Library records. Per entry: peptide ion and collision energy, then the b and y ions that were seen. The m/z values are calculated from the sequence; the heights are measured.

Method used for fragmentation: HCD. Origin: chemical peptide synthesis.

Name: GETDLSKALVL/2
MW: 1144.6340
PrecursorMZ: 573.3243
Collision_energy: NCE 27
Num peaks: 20
132.102 470 y1
187.071 340 b2
231.170 400 y2
288.119 90 b3
401.701 50 b8^2+
403.146 90 b4
458.243 120 b9^2+
480.292 60 y9^2+
507.777 70 b10^2+
516.230 120 b5
543.386 80 y5
603.262 80 b6
630.419 330 y6
731.357 60 b7
743.503 180 y7
802.394 330 b8
858.529 160 y8
915.478 999 b9
959.577 180 y9
1014.547 390 b10

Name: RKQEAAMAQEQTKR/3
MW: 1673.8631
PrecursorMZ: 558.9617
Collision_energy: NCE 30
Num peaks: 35
175.119 358 y1
266.664 45 y4^2+
285.203 45 b2
303.214 75 y2
307.174 239 b5^2+
331.185 119 y5^2+
342.693 432 b6^2+
395.214 253 y6^2+
404.262 253 y3
408.213 403 b7^2+
413.262 45 b3
430.733 522 y7^2+
443.732 209 b8^2+
496.253 358 y8^2+
507.761 388 b9^2+
531.772 134 y9^2+
532.320 626 y4
542.305 134 b4
567.290 45 y10^2+
572.282 194 b10^2+
613.342 209 b5
636.312 89 b11^2+
661.363 999 y5
684.379 537 b6
750.883 89 b13^2+
759.888 89 y13^2+
789.421 879 y6
815.419 343 b7
860.458 775 y7
886.456 313 b8
991.499 239 y8
1014.515 60 b9
1062.536 60 y9
1133.573 30 y10
1143.557 45 b10

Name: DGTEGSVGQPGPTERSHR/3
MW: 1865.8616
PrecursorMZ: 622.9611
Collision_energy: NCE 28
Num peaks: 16
173.056 20 b2
175.119 30 y1
274.103 80 b3
403.146 20 b4
441.731 10 y7^2+
460.167 10 b5
470.241 20 y8^2+
518.768 320 y9^2+
547.199 10 b6
582.797 50 y10^2+
611.308 659 y11^2+
660.842 270 y12^2+
704.358 250 y13^2+
732.869 999 y14^2+
797.390 410 y15^2+
847.914 30 y16^2+

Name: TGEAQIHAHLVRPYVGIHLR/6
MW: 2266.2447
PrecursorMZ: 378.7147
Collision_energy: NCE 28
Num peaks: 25
159.076 999 b2
175.119 410 y1
213.135 619 y3^2+
269.677 70 y4^2+
288.119 100 b3
288.203 639 y2
298.187 120 y5^2+
359.156 60 b4
403.912 120 y10^3+
425.262 869 y3
441.607 100 y11^3+
477.780 80 y8^2+
487.293 749 y12^3+
510.972 400 y13^3+
555.830 90 y9^2+
556.658 709 y14^3+
594.353 270 y15^3+
595.367 519 y5
605.364 380 y10^2+
661.906 849 y11^2+
694.436 100 y6
730.436 719 y12^2+
765.954 789 y13^2+
834.484 80 y14^2+
954.552 170 y8

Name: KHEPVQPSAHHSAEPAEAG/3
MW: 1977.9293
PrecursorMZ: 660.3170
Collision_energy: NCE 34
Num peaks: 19
147.076 450 y2
266.161 110 b2
276.119 50 y3
360.195 60 b6^2+
395.204 190 b3
444.209 90 y5
452.238 10 b8^2+
556.286 20 b10^2+
591.325 40 b5
624.815 60 b11^2+
668.331 70 b12^2+
703.850 110 b13^2+
719.383 90 b6
768.371 999 b14^2+
816.898 50 b15^2+
852.416 460 b16^2+
916.937 370 b17^2+
974.505 10 b9
1111.564 30 b10

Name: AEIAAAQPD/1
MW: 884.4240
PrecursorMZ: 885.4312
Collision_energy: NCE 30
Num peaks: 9
134.045 200 y1
201.087 519 b2
231.098 759 y2
314.171 959 b3
359.156 210 y3
385.208 799 b4
456.245 999 b5
527.282 719 b6
655.341 260 b7

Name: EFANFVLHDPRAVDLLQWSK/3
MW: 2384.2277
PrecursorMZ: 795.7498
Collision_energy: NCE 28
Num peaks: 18
147.113 30 y1
234.145 40 y2
277.118 20 b2
348.155 10 b3
420.224 40 y3
609.267 20 b5
656.872 999 y11^2+
708.335 20 b6
774.451 30 y6
782.915 30 y13^2+
839.457 70 y14^2+
888.991 70 y15^2+
889.478 70 y7
962.526 30 y16^2+
983.513 30 b17^2+
1019.547 30 y17^2+
1055.066 60 y18^2+
1073.505 270 b9

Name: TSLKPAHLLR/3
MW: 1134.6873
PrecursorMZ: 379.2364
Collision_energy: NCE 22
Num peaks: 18
175.119 90 y1
189.087 490 b2
201.147 10 y3^2+
269.677 220 y4^2+
288.203 250 y2
299.682 20 b6^2+
353.722 809 y6^2+
368.211 300 b7^2+
401.287 679 y3
417.769 699 y7^2+
424.753 40 b8^2+
474.311 719 y8^2+
517.827 819 y9^2+
538.346 90 y4
598.356 70 b6
609.383 50 y5
706.436 999 y6
735.415 30 b7

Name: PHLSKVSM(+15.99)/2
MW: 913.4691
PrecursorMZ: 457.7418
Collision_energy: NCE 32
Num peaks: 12
166.053 220 y1
235.119 999 b2
253.085 300 y2
348.203 60 b3
352.154 70 y3
409.215 689 y7^2+
435.235 50 b4
480.249 100 y4
563.330 40 b5
567.281 290 y5
680.365 460 y6
817.424 90 y7

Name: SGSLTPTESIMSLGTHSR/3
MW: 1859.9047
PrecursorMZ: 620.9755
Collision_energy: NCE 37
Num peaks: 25
145.061 170 b2
175.119 180 y1
232.093 360 b3
262.151 100 y2
279.143 20 y5^2+
335.685 30 y6^2+
345.177 70 b4
399.210 100 y3
444.721 20 y8^2+
446.225 90 b5
500.258 190 y4
501.263 60 y9^2+
557.279 699 y5
609.301 20 y11^2+
659.825 30 y12^2+
670.363 260 y6
708.351 180 y13^2+
757.395 669 y7
758.875 30 y14^2+
888.436 999 y8
1001.520 240 y9
1088.552 390 y10
1217.594 260 y11
1318.642 220 y12
1415.695 30 y13

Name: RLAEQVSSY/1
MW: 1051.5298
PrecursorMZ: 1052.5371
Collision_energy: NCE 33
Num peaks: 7
270.192 110 b2
341.230 130 b3
470.272 999 b4
598.331 320 b5
697.399 140 b6
784.431 190 b7
871.463 390 b8

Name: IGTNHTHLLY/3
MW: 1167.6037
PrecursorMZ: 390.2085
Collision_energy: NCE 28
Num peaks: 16
171.113 20 b2
182.081 430 y1
295.165 200 y2
381.188 999 b7^2+
437.730 519 b8^2+
449.233 20 y7^2+
494.272 20 b9^2+
499.756 20 y8^2+
528.267 280 y9^2+
545.308 10 y4
624.310 20 b6
646.356 20 y5
761.369 519 b7
783.415 30 y6
874.453 90 b8
897.458 10 y7